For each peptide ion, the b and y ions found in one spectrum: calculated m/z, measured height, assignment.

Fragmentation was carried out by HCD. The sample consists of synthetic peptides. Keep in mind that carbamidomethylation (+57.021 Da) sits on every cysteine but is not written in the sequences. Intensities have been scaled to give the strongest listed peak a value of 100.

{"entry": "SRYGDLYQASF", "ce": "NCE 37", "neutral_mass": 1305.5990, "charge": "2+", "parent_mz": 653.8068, "ms2": [[166.0863, 60, "y1+"], [244.1404, 6, "b2+"], [253.1183, 41, "y2+"], [324.1554, 2, "y3+"], [346.6718, 3, "b6++"], [407.2037, 1, "b3+"], [428.2034, 3, "b7++"], [464.2252, 2, "b4+"], [492.2327, 1, "b8++"], [527.7513, 2, "b9++"], [579.2521, 100, "b5+"], [692.3362, 93, "b6+"], [855.3995, 61, "b7+"], [983.4581, 35, "b8+"], [1054.4952, 8, "b9+"], [1141.5272, 3, "b10+"]]}

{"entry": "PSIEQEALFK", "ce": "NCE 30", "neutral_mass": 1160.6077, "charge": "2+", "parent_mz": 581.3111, "ms2": [[147.1128, 22, "y1+"], [185.0921, 61, "b2+"], [294.1812, 37, "y2+"], [298.1761, 14, "b3+"], [407.2653, 13, "y3+"], [427.2187, 16, "b4+"], [478.3024, 17, "y4+"], [555.2773, 6, "b5+"], [607.3450, 15, "y5+"], [684.3199, 10, "b6+"], [735.4036, 29, "y6+"], [755.3570, 20, "b7+"], [864.4462, 69, "y7+"], [868.4411, 13, "b8+"], [977.5302, 70, "y8+"], [1015.5095, 3, "b9+"], [1064.5623, 100, "y9+"]]}

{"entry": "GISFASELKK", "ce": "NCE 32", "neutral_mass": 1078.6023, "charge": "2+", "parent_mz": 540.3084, "ms2": [[147.1128, 15, "y1+"], [171.1128, 57, "b2+"], [258.1448, 26, "b3+"], [275.2078, 16, "y2+"], [338.2054, 3, "y6++"], [388.2918, 14, "y3+"], [405.2133, 1, "b4+"], [411.7396, 14, "y7++"], [455.2556, 65, "y8++"], [476.2504, 2, "b5+"], [511.7977, 4, "y9++"], [517.3344, 6, "y4+"], [604.3665, 31, "y5+"], [675.4036, 66, "y6+"], [822.4720, 30, "y7+"], [909.5040, 100, "y8+"]]}

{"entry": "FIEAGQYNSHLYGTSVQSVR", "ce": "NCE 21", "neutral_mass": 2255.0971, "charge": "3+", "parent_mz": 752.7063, "ms2": [[175.1190, 1, "y1+"], [261.1598, 41, "b2+"], [361.2194, 1, "y3+"], [390.2024, 17, "b3+"], [461.2395, 9, "b4+"], [489.2780, 3, "y4+"], [518.2609, 2, "b5+"], [574.2620, 1, "b10++"], [588.3464, 2, "y5+"], [623.8306, 1, "y11++"], [630.8040, 2, "b11++"], [646.3195, 2, "b6+"], [667.3466, 2, "y12++"], [675.3784, 2, "y6+"], [712.3357, 3, "b12++"], [724.3680, 6, "y13++"], [740.8464, 1, "b13++"], [776.4261, 2, "y7+"], [805.8997, 11, "y14++"], [833.4476, 7, "y8+"], [869.9290, 5, "y15++"], [898.4398, 39, "y16++"], [933.9583, 41, "y17++"], [996.5109, 4, "y9+"], [998.4796, 100, "y18++"], [1055.0216, 3, "y19++"]]}

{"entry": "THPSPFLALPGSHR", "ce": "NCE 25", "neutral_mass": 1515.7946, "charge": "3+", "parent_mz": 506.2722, "ms2": [[239.1139, 13, "b2+"], [277.1457, 43, "y5++"], [333.6877, 6, "y6++"], [390.7056, 13, "b7++"], [399.2099, 2, "y3+"], [426.2242, 22, "b8++"], [456.2314, 7, "y4+"], [482.7662, 2, "b9++"], [547.8089, 10, "y10++"], [553.2841, 100, "y5+"], [639.8513, 24, "y12++"], [666.3682, 7, "y6+"], [667.3198, 13, "b6+"], [737.4053, 8, "y7+"], [780.4039, 15, "b7+"], [850.4894, 2, "y8+"], [851.4410, 52, "b8+"], [964.5251, 14, "b9+"]]}

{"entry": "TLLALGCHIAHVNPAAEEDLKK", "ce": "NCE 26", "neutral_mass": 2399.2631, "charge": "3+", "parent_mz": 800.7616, "ms2": [[147.1128, 15, "y1+"], [215.1390, 64, "b2+"], [328.2231, 38, "b3+"], [388.2918, 13, "y3+"], [399.2602, 34, "b4+"], [500.7691, 11, "y9++"], [512.3442, 9, "b5+"], [557.7906, 6, "y10++"], [594.3214, 21, "b11++"], [607.3248, 6, "y11++"], [643.8555, 15, "b12++"], [700.8770, 53, "b13++"], [711.3728, 9, "y13++"], [729.3964, 53, "b7+"], [784.9219, 6, "b15++"], [832.4411, 9, "y7+"], [836.4443, 13, "y15++"], [866.4553, 4, "b8+"], [916.4596, 21, "y16++"], [944.9703, 100, "y17++"], [979.5394, 6, "b9+"], [1000.5309, 45, "y9+"], [1001.5124, 89, "y18++"], [1006.9966, 23, "b19++"], [1037.0309, 81, "y19++"], [1050.5764, 9, "b10+"], [1063.5386, 17, "b20++"], [1093.5730, 70, "y20++"], [1114.5739, 26, "y10+"], [1213.6423, 13, "y11+"], [1350.7012, 6, "y12+"]]}

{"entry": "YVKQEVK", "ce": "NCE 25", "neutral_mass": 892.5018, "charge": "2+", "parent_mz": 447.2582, "ms2": [[147.1128, 29, "y1+"], [246.1812, 40, "y2+"], [263.1390, 27, "b2+"], [316.1923, 9, "y5++"], [365.7265, 7, "y6++"], [503.2824, 15, "y4+"], [631.3774, 100, "y5+"], [648.3351, 35, "b5+"], [730.4457, 10, "y6+"], [747.4036, 5, "b6+"]]}

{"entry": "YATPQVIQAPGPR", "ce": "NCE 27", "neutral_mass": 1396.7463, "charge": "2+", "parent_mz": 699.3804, "ms2": [[235.1077, 16, "b2+"], [336.1554, 10, "b3+"], [426.2459, 12, "y4+"], [483.2800, 2, "y9++"], [497.2831, 9, "y5+"], [531.8063, 100, "y10++"], [582.3302, 25, "y11++"], [625.3416, 14, "y6+"], [660.3351, 2, "b6+"], [738.4257, 22, "y7+"], [837.4941, 17, "y8+"], [965.5527, 6, "y9+"], [1062.6055, 27, "y10+"], [1163.6531, 2, "y11+"]]}

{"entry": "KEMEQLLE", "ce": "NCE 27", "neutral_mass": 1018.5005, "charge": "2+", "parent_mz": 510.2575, "ms2": [[148.0604, 51, "y1+"], [258.1448, 1, "b2+"], [261.1445, 30, "y2+"], [323.6469, 10, "b5++"], [374.2286, 2, "y3+"], [380.1889, 7, "b6++"], [389.1853, 2, "b3+"], [436.7310, 2, "b7++"], [518.2279, 5, "b4+"], [646.2865, 41, "b5+"], [759.3705, 100, "b6+"], [872.4546, 37, "b7+"]]}

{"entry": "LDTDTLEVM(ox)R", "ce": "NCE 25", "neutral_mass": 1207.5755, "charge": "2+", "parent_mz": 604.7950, "ms2": [[175.1190, 12, "y1+"], [229.1183, 100, "b2+"], [322.1544, 21, "y2+"], [330.1660, 24, "b3+"], [382.7022, 5, "y6++"], [421.2228, 37, "y3+"], [440.2157, 1, "y7++"], [445.1929, 21, "b4+"], [490.7395, 33, "y8++"], [546.2406, 20, "b5+"], [548.2530, 3, "y9++"], [550.2654, 80, "y4+"], [659.3246, 9, "b6+"], [663.3494, 52, "y5+"], [764.3971, 46, "y6+"], [788.3672, 4, "b7+"], [879.4241, 31, "y7+"], [887.4357, 2, "b8+"], [980.4717, 50, "y8+"], [1095.4987, 23, "y9+"]]}

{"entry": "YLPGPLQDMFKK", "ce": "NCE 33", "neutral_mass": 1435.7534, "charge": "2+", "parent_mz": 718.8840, "ms2": [[147.1128, 14, "y1+"], [275.2078, 5, "y2+"], [277.1547, 8, "b2+"], [422.2762, 2, "y3+"], [455.2468, 2, "y7++"], [503.7731, 22, "y8++"], [532.2839, 13, "y9++"], [553.3167, 6, "y4+"], [580.8102, 100, "y10++"], [637.3523, 3, "y11++"], [668.3436, 6, "y5+"], [796.4022, 7, "y6+"], [909.4863, 4, "y7+"], [1006.5390, 10, "y8+"], [1063.5604, 14, "y9+"], [1160.6133, 28, "y10+"], [1162.5602, 2, "b10+"]]}

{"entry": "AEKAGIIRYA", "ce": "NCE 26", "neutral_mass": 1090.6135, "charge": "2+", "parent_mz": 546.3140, "ms2": [[201.0870, 10, "b2+"], [253.1183, 2, "y2+"], [329.1819, 11, "b3+"], [400.2191, 30, "b4+"], [409.2194, 8, "y3+"], [420.2585, 7, "b8++"], [446.2742, 100, "y8++"], [457.2405, 5, "b5+"], [501.7902, 12, "b9++"], [510.7955, 17, "y9++"], [522.3035, 20, "y4+"], [570.3246, 8, "b6+"], [635.3875, 8, "y5+"], [683.4086, 2, "b7+"], [692.4090, 71, "y6+"], [763.4461, 82, "y7+"], [839.5098, 1, "b8+"], [891.5411, 15, "y8+"]]}

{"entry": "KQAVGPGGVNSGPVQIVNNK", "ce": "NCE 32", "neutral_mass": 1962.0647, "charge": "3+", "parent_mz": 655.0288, "ms2": [[147.1128, 12, "y1+"], [257.1608, 9, "b2+"], [261.1557, 33, "y2+"], [291.1739, 1, "b6++"], [319.6847, 8, "b7++"], [328.1979, 13, "b3+"], [348.1954, 11, "b8++"], [358.2085, 2, "y6++"], [375.1987, 94, "y3+"], [397.7296, 2, "b9++"], [407.7427, 3, "y7++"], [427.2664, 51, "b4+"], [454.7511, 5, "b10++"], [456.2691, 73, "y8++"], [474.2671, 100, "y4+"], [484.2878, 27, "b5+"], [484.7798, 17, "y9++"], [498.2671, 12, "b11++"], [526.7778, 6, "b12++"], [528.2958, 8, "y10++"], [575.3042, 10, "b13++"], [585.3173, 4, "y11++"], [587.3511, 88, "y5+"], [624.8384, 8, "b14++"], [638.3621, 18, "b7+"], [663.3622, 3, "y13++"], [688.8677, 6, "b15++"], [695.3835, 88, "b8+"], [715.4097, 99, "y6+"], [740.3994, 7, "y15++"], [745.4097, 5, "b16++"], [768.9101, 6, "y16++"], [794.4519, 79, "b9+"], [814.4781, 31, "y7+"], [908.4948, 27, "b10+"], [911.5309, 95, "y8+"], [968.5524, 57, "y9+"], [995.5269, 14, "b11+"], [1052.5483, 39, "b12+"], [1055.5844, 39, "y10+"], [1169.6273, 26, "y11+"], [1248.6696, 8, "b14+"], [1376.7281, 2, "b15+"], [1382.7386, 2, "y14+"]]}